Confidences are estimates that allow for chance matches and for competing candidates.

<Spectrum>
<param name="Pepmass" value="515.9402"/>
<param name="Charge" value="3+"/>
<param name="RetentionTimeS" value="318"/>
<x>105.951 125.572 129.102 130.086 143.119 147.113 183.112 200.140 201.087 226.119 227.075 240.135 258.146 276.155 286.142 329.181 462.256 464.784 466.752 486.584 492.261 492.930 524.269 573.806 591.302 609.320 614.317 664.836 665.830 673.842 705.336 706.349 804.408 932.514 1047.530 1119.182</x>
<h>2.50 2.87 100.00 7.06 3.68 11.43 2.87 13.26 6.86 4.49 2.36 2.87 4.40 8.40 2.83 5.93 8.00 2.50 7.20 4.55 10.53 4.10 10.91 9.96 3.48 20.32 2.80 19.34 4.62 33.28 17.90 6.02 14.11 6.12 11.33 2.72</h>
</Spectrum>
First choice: AKEAVDKVNESVEK
Match confidence: high, 99%
Lower-ranked matches: none close
PTMs: none
Chemical formula: C65H112N18O25
Mass error: -3.8 ppm
Intensity explained: 86%
Cleavages seen: 12 of 13
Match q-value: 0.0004
Protein: YtxH domain-containing protein (CPZ25_000155, A0A4P9C3B5)
Observed mass: 1544.799 Da
Ions assigned:
147.11,y1
276.16,y2
462.26,y4
591.30,y5
705.34,y6
804.41,y7
466.75,y8++
1047.53,y9
524.27,y9++
573.81,y10++
609.32,y11++
673.84,y12++
492.26,y13+++
200.14,b2
329.18,b3
614.32,b6
129.10,y1-H2O
130.09,y1-NH3
258.15,y2-H2O
664.84,y12-H2O++
183.11,b2-NH3
201.09,int. EA

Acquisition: Sample: Eubacterium maltosivorans. The peptides come from proteins digested with trypsin. Instrument and fragmentation method: Orbitrap Exploris 480, HCD.